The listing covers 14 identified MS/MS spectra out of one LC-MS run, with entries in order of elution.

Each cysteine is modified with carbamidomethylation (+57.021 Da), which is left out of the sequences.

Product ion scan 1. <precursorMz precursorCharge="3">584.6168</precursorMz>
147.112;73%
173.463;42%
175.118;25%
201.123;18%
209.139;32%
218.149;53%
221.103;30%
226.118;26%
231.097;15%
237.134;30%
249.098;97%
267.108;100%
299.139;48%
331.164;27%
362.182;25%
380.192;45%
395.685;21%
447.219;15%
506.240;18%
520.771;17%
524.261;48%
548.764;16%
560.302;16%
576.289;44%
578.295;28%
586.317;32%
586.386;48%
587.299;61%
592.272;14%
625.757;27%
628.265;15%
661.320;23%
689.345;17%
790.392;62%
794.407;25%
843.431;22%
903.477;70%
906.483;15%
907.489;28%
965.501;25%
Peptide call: RGYFHETDEDINKK, 90%
PTMs: none
Precursor mass error: +0.6 ppm
Annotation: y1 = 147.11; b4 = 524.26; b10++ = 625.76; b5++ = 331.16; b5 = 661.32; b6++ = 395.69

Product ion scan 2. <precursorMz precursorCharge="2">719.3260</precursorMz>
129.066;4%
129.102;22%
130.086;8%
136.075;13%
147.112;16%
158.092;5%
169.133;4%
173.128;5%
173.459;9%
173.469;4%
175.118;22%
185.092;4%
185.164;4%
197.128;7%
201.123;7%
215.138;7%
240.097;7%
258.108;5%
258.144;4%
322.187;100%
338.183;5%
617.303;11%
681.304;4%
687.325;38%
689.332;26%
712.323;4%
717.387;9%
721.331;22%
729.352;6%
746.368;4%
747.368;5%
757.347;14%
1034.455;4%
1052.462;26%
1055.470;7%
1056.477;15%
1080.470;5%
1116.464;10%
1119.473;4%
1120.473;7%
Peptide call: EQLRDDM[+15.9949]PDFR, 90%
PTMs: oxidation on M7
Precursor mass error: +1.4 ppm
Annotation: y2 = 322.19; p-CH4SO++ = 687.33; b9-CH4SO = 1052.46; y1 = 175.12; b6 = 757.35; y5-CH4SO = 617.30; b9 = 1116.46; b2-H2O = 240.10; a6 = 729.35; y1-NH3 = 158.09; b2 = 258.11; y5 = 681.30

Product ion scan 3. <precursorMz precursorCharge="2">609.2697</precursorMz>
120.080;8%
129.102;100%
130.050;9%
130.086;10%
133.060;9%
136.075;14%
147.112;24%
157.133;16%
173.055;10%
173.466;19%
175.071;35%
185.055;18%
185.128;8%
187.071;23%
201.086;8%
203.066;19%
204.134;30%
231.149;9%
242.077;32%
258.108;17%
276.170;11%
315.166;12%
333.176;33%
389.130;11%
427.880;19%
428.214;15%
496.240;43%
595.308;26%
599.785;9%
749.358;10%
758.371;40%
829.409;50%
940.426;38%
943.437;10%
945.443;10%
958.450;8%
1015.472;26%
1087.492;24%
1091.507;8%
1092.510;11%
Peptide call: DSGEAYVYEGK, 99%
PTMs: none
Precursor mass error: +0.0 ppm
Annotation: y1-H2O = 129.10; y7 = 829.41; y4 = 496.24; y6 = 758.37; a2 = 175.07; y3 = 333.18; b3-H2O = 242.08; y2 = 204.13; y9 = 1015.47; y5 = 595.31; y1 = 147.11; internal GE = 187.07; b2 = 203.07; b2-H2O = 185.06; internal GEA = 258.11; immonium Y = 136.08; y3-H2O = 315.17; b4 = 389.13; y1-NH3 = 130.09; internal EA = 201.09; y8 = 958.45

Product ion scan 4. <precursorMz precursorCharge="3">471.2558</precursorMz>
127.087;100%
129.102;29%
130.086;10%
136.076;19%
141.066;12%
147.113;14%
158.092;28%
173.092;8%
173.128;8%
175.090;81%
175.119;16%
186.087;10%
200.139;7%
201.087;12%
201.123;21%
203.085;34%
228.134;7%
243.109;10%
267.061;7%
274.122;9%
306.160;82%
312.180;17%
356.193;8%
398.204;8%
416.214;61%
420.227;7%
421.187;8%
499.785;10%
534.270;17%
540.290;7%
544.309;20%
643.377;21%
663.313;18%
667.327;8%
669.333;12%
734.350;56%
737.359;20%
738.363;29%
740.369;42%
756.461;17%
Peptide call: NADLNQLVKPGDK, 99%
PTMs: none
Precursor mass error: -0.8 ppm
Annotation: y4 = 416.21; y1-H2O = 129.10; a2 = 158.09; y6 = 643.38; y5 = 544.31; y7 = 756.46; y1 = 147.11; b2 = 186.09; y1-NH3 = 130.09; y9++ = 499.79; y4-H2O = 398.20; internal LNQ = 356.19

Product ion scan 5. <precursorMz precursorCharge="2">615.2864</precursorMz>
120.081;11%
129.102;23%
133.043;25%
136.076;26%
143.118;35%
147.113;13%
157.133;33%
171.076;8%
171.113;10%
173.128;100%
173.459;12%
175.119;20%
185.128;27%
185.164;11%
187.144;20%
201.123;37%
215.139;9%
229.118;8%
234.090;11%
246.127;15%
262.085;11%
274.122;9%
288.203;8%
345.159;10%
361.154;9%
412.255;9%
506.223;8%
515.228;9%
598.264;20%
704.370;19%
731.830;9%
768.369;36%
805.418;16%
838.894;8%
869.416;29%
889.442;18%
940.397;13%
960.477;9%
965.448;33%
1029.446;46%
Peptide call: TVCTGIEM[+15.9949]FR, 99%
PTMs: oxidation on M8
Precursor mass error: +0.2 ppm
Annotation: a2 = 173.13; y8 = 1029.45; b2 = 201.12; y6 = 768.37; internal GI-CO = 143.12; y8-CH4SO = 965.45; y7 = 869.42; immonium C(cam) = 133.04; y1 = 175.12; y4 = 598.26; y6-CH4SO = 704.37; y7-CH4SO = 805.42; immonium F = 120.08; internal CT = 262.09; internal CT-CO = 234.09; internal GI = 171.11; b3 = 361.15; y8++ = 515.23; y8-H2O++ = 506.22

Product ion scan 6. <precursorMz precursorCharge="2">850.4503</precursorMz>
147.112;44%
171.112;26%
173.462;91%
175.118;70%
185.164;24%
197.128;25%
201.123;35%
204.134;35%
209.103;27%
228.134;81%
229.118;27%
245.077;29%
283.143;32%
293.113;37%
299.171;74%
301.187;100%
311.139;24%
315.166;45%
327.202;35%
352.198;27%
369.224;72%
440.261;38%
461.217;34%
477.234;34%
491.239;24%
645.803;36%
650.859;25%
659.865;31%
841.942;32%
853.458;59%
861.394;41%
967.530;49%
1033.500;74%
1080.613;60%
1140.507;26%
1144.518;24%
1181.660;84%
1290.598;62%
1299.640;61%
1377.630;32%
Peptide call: YFAHTLNNTVVAPPR, 99%
PTMs: none
Precursor mass error: +1.1 ppm
Annotation: y11 = 1181.66; y3 = 369.22; y1 = 175.12; y10 = 1080.61; y9 = 967.53; internal NTV = 315.17; y4 = 440.26; a2 = 283.14; p-NH3++ = 841.94; y12++ = 659.87; y3-NH3 = 352.20; y12-H2O++ = 650.86; b2 = 311.14

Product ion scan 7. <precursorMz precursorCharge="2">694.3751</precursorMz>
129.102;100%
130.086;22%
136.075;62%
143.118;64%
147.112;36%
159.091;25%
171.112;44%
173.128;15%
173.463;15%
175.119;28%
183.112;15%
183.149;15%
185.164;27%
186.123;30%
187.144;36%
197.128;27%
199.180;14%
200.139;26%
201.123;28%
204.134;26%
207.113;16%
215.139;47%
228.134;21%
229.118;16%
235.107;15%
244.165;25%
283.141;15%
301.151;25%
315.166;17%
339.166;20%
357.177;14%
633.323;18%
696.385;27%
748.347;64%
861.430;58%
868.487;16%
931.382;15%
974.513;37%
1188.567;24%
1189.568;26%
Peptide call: VSNLLLGGEQETK, 90%
PTMs: none
Precursor mass error: +0.1 ppm
Annotation: y1-H2O = 129.10; y7 = 748.35; y8 = 861.43; y9 = 974.51; y1 = 147.11; b3 = 301.15; y1-NH3 = 130.09; internal LGG = 228.13; internal SNL = 315.17; b3-H2O = 283.14; internal LGGE = 357.18

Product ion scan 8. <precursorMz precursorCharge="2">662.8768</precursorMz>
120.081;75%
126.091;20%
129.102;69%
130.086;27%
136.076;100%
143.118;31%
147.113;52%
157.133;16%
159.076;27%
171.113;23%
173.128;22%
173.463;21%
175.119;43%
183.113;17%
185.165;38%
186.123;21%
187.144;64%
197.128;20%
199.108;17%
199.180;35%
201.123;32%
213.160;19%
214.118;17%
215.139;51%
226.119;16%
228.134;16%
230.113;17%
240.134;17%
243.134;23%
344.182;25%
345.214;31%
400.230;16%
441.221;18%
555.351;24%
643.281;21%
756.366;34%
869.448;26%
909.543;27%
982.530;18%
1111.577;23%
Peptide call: TGASVSGPIPLPTK, 90%
PTMs: none
Precursor mass error: -0.6 ppm
Annotation: y1-H2O = 129.10; y1 = 147.11; y3 = 345.21; y1-NH3 = 130.09; y9 = 909.54; b2 = 159.08; y5 = 555.35; b3 = 230.11

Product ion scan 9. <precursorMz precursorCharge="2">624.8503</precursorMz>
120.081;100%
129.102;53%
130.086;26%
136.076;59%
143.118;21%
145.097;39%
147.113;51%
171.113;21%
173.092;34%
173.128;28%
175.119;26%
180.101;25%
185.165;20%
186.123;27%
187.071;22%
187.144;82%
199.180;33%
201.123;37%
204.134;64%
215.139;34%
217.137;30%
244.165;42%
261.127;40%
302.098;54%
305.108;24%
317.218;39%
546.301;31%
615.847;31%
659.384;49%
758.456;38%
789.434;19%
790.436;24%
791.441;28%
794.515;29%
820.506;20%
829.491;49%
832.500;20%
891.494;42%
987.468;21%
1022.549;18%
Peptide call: EEGLNVIHLPK, 90%
PTMs: none
Precursor mass error: -1.1 ppm
Annotation: y1-H2O = 129.10; y1 = 147.11; y2 = 244.17; p-H2O++ = 615.85; y1-NH3 = 130.09; y7 = 820.51

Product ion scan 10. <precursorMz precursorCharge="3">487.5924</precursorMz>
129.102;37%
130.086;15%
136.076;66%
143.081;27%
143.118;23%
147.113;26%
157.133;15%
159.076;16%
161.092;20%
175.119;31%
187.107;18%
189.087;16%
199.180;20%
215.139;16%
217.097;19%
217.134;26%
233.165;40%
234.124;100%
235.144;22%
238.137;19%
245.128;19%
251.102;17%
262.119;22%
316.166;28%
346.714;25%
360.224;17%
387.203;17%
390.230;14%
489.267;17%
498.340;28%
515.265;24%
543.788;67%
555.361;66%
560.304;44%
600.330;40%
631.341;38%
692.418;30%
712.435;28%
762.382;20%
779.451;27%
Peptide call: NFIGSYSHGPLLR, 99%
PTMs: none
Precursor mass error: -1.2 ppm
Annotation: a2 = 234.12; y10++ = 543.79; immonium Y = 136.08; y5 = 555.36; y11++ = 600.33; y1 = 175.12; y6 = 692.42; y4 = 498.34; y7 = 779.45; y6++ = 346.71; b2 = 262.12; internal SY = 251.10; y7++ = 390.23

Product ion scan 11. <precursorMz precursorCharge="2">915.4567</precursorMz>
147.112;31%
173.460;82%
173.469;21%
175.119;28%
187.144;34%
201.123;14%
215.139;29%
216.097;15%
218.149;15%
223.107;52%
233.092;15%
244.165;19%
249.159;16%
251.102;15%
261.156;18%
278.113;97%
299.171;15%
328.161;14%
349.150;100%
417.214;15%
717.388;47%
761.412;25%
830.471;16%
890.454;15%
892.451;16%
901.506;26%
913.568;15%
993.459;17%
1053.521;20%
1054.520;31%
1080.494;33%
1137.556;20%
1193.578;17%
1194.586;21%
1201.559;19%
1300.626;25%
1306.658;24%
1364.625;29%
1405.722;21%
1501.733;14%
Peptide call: TLNPDECVAIGASIQGGK, 90%
PTMs: only the fixed ones
Precursor mass error: -0.0 ppm
Annotation: y8 = 717.39; a2 = 187.14; y1 = 147.11; b2 = 215.14; y10 = 901.51; y3 = 261.16; y9 = 830.47; y15 = 1501.73

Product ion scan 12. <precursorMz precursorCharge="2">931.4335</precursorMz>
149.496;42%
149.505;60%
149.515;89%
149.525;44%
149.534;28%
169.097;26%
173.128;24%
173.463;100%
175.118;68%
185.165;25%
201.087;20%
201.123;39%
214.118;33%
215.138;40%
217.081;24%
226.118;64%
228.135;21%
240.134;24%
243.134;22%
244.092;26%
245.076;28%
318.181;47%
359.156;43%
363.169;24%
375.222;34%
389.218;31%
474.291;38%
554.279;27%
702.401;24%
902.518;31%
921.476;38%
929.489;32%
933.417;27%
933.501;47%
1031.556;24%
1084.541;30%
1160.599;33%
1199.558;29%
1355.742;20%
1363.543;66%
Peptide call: AAAEDDEEESIEVVVEK, 90%
PTMs: none
Precursor mass error: +2.6 ppm
Annotation: y4 = 474.29; y3 = 375.22; y10 = 1160.60; b3 = 214.12; y8 = 902.52; y6 = 702.40; y9 = 1031.56

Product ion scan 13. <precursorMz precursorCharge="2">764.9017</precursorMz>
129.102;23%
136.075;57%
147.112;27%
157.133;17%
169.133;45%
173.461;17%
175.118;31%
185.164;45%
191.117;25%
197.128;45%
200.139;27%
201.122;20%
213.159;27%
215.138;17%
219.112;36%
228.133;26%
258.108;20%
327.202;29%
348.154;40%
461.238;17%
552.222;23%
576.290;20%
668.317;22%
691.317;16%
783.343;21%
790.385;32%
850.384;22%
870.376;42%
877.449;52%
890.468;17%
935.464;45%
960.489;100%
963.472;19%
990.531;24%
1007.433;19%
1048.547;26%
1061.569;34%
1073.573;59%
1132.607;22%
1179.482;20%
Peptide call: MGAPVIGLVDCAGIR, 90%
PTMs: only the fixed ones
Precursor mass error: -0.9 ppm
Annotation: y9 = 960.49; y10 = 1073.57; y7 = 790.39; y1 = 175.12; y5 = 576.29; y6 = 691.32

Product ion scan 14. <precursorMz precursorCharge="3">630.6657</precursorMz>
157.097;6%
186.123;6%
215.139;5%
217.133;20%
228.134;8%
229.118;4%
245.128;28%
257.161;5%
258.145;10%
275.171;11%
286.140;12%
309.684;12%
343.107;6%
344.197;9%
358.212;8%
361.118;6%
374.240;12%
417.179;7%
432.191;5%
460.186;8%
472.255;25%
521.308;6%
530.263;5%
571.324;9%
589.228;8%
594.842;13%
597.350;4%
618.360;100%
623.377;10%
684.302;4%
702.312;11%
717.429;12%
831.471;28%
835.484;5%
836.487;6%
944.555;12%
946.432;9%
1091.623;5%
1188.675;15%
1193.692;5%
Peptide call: GDMGVEIPFINVPFVQK, 99%
PTMs: none
Precursor mass error: -0.2 ppm
Annotation: y5 = 618.36; internal PF = 245.13; y7 = 831.47; internal PFIN = 472.26; internal PF-CO = 217.13; y10 = 1188.68; y10++ = 594.84; y3 = 374.24; y6 = 717.43; y5++ = 309.68; y8 = 944.56; internal GVE = 286.14; y2 = 275.17; b7 = 702.31; y2-NH3 = 258.15; internal VPF = 344.20; internal PFINV = 571.32; b9 = 946.43; internal IPF = 358.21; internal IN = 228.13; b6 = 589.23; b5 = 460.19; internal MGVE = 417.18; b4 = 361.12; y4 = 521.31; internal GV = 157.10; b4-H2O = 343.11; y2-H2O = 257.16; a5 = 432.19; y9 = 1091.62; internal VE = 229.12; b7-H2O = 684.30

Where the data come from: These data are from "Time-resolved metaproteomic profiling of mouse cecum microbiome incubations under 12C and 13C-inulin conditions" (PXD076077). The digesting enzyme was trypsin. Fragmentation was carried out by HCD, with Orbitrap Fusion as the instrument.